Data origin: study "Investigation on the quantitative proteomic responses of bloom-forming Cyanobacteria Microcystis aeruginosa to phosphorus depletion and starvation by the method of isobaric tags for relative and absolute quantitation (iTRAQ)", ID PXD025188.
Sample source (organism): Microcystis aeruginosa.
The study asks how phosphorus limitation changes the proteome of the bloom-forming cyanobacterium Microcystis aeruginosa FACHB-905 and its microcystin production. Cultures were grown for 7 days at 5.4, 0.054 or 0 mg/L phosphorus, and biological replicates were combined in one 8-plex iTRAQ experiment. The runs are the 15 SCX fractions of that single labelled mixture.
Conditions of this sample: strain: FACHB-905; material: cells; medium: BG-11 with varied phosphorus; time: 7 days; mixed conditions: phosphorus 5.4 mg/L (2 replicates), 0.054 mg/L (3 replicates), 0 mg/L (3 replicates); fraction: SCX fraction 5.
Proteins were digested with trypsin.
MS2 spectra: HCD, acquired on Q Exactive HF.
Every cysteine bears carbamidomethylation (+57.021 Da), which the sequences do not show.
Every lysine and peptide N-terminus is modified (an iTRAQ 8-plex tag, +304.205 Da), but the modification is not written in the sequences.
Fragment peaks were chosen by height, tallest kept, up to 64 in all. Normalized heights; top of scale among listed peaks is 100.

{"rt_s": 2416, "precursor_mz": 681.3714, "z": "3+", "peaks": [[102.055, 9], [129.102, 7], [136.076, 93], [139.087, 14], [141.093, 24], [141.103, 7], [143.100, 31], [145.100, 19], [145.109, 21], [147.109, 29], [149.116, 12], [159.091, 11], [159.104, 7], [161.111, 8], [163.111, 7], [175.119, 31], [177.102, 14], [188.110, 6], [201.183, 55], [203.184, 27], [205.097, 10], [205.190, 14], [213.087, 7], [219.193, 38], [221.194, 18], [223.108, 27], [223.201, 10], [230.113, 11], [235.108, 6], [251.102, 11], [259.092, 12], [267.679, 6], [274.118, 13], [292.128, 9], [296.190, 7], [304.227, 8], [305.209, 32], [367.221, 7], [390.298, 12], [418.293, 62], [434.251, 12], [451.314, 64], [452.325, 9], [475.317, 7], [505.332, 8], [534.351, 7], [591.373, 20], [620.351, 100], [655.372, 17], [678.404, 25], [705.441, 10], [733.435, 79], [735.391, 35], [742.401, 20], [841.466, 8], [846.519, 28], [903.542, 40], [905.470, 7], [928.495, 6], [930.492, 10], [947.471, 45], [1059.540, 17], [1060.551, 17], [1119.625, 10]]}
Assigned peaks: 136.08 [imm. Y], 274.12 [internal-GFS-H2O], 292.13 [internal-GFS], 305.21 [cleaved tag], 390.30 [a1+], 418.29 [b1+], 451.31 [y1+], 505.33 [b2+], 534.35 [y2-CH4SO+], 591.37 [y3-CH4SO+], 620.35 [b3+], 655.37 [y3+], 678.40 [y4-CH4SO+], 705.44 [a4+], 733.44 [b4+], 742.40 [y4+], 841.47 [y5-CH4SO+], 846.52 [b5+], 903.54 [b6+], 905.47 [y5+], 928.50 [y6-CH4SO+], 1119.63 [b8-H2O+]
Top hit: LSDLIGFSYSGM[+15.9949]K (confidence 99%)
Modified residues: oxidation on M12
Molecular formula: C78[13C]14H148N20[15N]2O27S
Calculated mass: 2041.1015 Da
Error: -4.5 ppm
Intensity explained: 50%
Backbone bonds with an ion: 10 of 12
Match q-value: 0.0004
Source protein: Glycoside hydrolase family 57 (MAE_60760, B0JK44)
Organism: Microcystis aeruginosa
Neutral mass: 2041.092 Da